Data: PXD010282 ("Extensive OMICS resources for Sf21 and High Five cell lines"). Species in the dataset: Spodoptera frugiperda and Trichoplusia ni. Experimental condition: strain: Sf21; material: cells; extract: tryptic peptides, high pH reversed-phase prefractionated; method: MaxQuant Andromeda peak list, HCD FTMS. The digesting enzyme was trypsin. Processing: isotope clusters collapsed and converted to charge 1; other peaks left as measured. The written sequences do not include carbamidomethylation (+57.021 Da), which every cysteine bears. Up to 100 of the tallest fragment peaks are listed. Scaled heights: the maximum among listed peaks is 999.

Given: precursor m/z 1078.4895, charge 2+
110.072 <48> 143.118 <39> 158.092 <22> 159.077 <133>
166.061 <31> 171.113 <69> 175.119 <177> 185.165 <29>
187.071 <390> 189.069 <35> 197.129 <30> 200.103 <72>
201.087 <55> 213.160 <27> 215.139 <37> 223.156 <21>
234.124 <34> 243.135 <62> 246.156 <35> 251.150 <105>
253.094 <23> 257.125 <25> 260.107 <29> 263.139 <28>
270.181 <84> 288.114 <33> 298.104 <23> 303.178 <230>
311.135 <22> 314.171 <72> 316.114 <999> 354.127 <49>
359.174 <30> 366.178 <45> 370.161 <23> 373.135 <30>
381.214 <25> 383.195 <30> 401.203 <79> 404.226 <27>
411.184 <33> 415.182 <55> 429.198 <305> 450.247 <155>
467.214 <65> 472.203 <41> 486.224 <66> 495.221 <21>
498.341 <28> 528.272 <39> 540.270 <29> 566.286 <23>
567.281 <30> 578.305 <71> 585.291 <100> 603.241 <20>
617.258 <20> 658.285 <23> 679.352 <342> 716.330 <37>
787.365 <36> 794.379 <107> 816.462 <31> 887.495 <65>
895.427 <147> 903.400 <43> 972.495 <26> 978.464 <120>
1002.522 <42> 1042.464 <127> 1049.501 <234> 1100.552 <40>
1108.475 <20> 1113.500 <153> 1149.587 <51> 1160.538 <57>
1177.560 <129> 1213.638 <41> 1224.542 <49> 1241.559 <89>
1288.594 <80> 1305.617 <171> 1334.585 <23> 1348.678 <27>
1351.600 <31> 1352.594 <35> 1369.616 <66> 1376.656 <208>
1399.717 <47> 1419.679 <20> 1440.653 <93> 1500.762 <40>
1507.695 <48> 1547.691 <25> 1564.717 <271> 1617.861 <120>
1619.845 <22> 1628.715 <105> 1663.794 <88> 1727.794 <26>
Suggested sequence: DAEIVGMAQQAM[+15.9949]TDTQFGAR - 99%
PTMs: oxidation on M12 | Precursor mass error: -1.4 ppm | Bonds covered: 18 of 19 | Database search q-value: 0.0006
Fragment annotation: 175.119 y1 +R; 246.156 y2 +A; 303.178 y3 +G; 450.247 y4 +F; 578.305 y5 +Q; 679.352 y6 +T; 794.379 y7 +D; 895.427 y8 +T; 1042.464 y9 +M[+15.9949]; 1113.500 y10 +A; 1241.559 y11 +Q; 1369.616 y12 +Q; 1440.653 y13 +A; 1628.715 y15 +GM; 1727.794 y16 +V; 187.071 b2 +DA; 316.114 b3 +E; 429.198 b4 +I; 528.272 b5 +V; 585.291 b6 +G; 716.330 b7 +M; 787.365 b8 +A; 158.092 y1-NH3; 978.464 y9-CH4SO; 1049.501 y10-CH4SO; 1177.560 y11-CH4SO; 1224.542 y11-NH3; 1305.617 y12-CH4SO; 1351.600 y12-H2O; 1352.594 y12-NH3; 1376.656 y13-CH4SO; 1507.695 y14-CH4SO; 1564.717 y15-CH4SO; 1663.794 y16-CH4SO; 298.104 b3-H2O; 411.184 b4-H2O; 567.281 b6-H2O; 159.077 a2; 401.203 a4; 185.165 int(IV-CO); 189.069 int(GM); 200.103 int(AQ); 201.087 int(AE); 213.160 int(IV); 215.139 int(EI-CO); 243.135 int(EI); 257.125 int(QQ); 260.107 int(GMA); 270.181 int(IVG); 314.171 int(AEI); 359.174 int(VGMA)